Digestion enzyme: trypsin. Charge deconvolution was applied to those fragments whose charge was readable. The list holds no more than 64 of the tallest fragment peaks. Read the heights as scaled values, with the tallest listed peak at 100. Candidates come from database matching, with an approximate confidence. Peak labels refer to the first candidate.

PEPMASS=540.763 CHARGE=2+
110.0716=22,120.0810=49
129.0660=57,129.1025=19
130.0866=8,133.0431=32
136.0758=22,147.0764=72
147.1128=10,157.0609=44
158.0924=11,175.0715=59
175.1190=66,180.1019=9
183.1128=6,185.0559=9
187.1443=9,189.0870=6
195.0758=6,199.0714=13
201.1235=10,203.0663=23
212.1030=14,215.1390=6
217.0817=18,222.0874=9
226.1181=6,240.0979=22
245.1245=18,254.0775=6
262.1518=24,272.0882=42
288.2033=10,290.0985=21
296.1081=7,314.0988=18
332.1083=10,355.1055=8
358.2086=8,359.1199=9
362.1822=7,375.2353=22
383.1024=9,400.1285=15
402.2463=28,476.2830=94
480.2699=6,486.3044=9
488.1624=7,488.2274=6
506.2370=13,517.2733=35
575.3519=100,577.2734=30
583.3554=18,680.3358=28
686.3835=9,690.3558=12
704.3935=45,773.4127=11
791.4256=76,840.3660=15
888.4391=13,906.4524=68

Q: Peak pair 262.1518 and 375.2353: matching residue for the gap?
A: Observed difference: 113.0835. Matching residue: leucine or isoleucine (L/I). Residue mass: 113.0841.

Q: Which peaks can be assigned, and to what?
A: 175.1190 = y1, 262.1518 = y2, 375.2353 = y3, 476.2830 = y4, 575.3519 = y5, 704.3935 = y6, 791.4256 = y7, 906.4524 = y8, 175.0715 = b2, 290.0985 = b3, 158.0924 = y1-NH3, 245.1245 = y2-NH3, 358.2086 = y3-NH3, 686.3835 = y6-H2O, 773.4127 = y7-H2O, 888.4391 = y8-H2O, 157.0609 = b2-H2O, 272.0882 = b3-H2O, 359.1199 = b4-H2O, 488.1624 = b5-H2O, 147.0764 = a2, 183.1128 = int(VT-H2O), 185.0559 = int(SD-H2O), 187.1443 = int(TL-CO), 189.0870 = int(SE-CO), 199.0714 = int(SE-H2O), 201.1235 = int(VT), 203.0663 = int(SD), 215.1390 = int(TL), 217.0817 = int(SE), 314.0988 = int(DSE-H2O), 332.1083 = int(DSE)

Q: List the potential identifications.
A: SSDSEVTLSR
Probability correct: 0.99

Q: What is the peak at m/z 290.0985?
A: The peak at m/z 290.0985 is the ion b3, which here means the first 3 residues (SSD), charge 1+.

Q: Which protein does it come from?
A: SFRICE_035311 (SFRICE_035311, A0A2H1WQL2, Spodoptera frugiperda), residues 190 to 199.

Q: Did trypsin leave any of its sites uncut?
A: Zero missed sites.